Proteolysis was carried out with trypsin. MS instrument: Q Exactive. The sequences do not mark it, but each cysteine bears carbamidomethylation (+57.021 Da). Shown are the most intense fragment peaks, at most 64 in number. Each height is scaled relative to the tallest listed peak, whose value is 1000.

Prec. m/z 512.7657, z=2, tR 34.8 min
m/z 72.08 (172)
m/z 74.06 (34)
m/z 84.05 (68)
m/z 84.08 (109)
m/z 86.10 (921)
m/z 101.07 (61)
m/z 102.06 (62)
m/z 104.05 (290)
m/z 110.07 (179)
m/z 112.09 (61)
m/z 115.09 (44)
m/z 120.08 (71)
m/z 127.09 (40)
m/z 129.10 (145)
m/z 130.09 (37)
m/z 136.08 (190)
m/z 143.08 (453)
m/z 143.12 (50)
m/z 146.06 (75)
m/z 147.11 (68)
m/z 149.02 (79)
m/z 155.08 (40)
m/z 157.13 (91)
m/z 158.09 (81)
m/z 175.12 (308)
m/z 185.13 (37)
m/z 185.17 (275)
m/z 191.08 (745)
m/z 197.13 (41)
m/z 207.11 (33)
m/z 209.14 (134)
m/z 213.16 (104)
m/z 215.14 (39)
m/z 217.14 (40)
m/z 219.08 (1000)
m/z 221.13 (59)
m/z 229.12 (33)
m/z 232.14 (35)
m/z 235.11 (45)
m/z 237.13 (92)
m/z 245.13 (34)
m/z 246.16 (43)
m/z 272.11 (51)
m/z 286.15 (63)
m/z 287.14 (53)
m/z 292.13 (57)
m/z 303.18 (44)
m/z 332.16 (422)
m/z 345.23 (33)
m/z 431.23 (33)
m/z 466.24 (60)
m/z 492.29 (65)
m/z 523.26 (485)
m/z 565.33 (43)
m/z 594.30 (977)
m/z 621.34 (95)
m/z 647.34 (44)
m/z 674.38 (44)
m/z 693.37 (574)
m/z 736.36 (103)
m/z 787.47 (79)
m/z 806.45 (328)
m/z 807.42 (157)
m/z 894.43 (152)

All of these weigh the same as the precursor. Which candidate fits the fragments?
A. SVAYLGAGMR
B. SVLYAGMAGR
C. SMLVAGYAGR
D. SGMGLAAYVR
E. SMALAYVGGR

C, peptide SMLVAGYAGR. b and y ions matched to peaks: 1 for A, 3 for B, 11 for C, 1 for D and 5 for E.

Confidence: 99%
Fragment annotation: 72.08 -> immonium V | 86.10 -> immonium L/I | 104.05 -> immonium M | 112.09 -> immonium R-NH3 | 136.08 -> immonium Y | 158.09 -> y(1)-NH3 | 175.12 -> y(1) | 185.17 -> LV-CO internal | 191.08 -> a(2) | 207.11 -> YA-CO internal | 213.16 -> LV internal | 217.14 -> ML-CO internal | 219.08 -> b(2) | 232.14 -> y(2) | 235.11 -> YA internal | 245.13 -> ML internal | 286.15 -> y(3)-NH3 | 292.13 -> AGY internal | 303.18 -> y(3) | 332.16 -> b(3) | 431.23 -> b(4) | 466.24 -> y(4) | 523.26 -> y(5) | 594.30 -> y(6) | 693.37 -> y(7) | 806.45 -> y(8)
Probably mixed in: MSADEFVAR (2+, m/z 513.24): 246.16 -> y(2) | 345.23 -> y(3) | 492.29 -> y(4) | 621.34 -> y(5) | 736.36 -> y(6) | 894.43 -> y(8)